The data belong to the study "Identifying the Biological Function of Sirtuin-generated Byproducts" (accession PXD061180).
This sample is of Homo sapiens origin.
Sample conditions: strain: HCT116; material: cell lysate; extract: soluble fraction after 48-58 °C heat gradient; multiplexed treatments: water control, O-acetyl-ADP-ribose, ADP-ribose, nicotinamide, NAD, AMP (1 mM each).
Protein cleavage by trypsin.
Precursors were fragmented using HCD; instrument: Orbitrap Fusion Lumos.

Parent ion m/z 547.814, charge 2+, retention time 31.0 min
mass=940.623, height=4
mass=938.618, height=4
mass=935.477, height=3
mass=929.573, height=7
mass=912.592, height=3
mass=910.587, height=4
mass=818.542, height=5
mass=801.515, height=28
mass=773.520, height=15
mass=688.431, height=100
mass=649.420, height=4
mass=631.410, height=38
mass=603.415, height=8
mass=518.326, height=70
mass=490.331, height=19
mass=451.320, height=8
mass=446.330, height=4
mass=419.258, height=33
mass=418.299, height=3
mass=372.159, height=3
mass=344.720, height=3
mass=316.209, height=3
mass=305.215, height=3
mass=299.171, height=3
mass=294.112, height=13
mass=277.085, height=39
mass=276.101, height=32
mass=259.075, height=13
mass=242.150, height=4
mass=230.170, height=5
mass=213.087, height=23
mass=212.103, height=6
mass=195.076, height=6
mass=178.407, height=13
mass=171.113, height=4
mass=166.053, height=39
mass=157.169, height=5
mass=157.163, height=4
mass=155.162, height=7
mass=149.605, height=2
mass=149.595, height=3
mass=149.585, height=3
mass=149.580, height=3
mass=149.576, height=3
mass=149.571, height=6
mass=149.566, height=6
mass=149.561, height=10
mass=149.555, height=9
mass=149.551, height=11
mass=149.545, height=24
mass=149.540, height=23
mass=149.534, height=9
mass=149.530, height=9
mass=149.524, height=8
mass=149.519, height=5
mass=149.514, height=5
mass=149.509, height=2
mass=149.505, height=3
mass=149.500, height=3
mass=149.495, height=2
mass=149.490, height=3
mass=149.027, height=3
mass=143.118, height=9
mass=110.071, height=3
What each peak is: 166.053 (y1 +M(ox)) | 294.112 (y2 +Q) | 419.258 (b1 +(tmtpro)-N) | 518.326 (b2 +V) | 631.410 (b3 +I) | 688.431 (b4 +G) | 801.515 (b5 +L) | 929.573 (b6 +Q) | 276.101 (y2-H2O) | 277.085 (y2-NH3) | 490.331 (a2) | 603.415 (a3) | 773.520 (a5) | 143.118 (IG-CO internal) | 171.113 (IG internal) | 242.150 (LQ internal) | 299.171 (GLQ internal) | 305.215 (tag ion)
Sequence: (tmtpro)-NVIGLQM(ox)
Estimated confidence: firm, 99%
Formula: C41[13C]7H84N10[15N]2O14S
Monoisotopic mass: 1093.6126 Da
Bond coverage: 6 of 6
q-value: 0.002
Peptide ends: one end was not made by the enzyme
Stretches of unproven order: none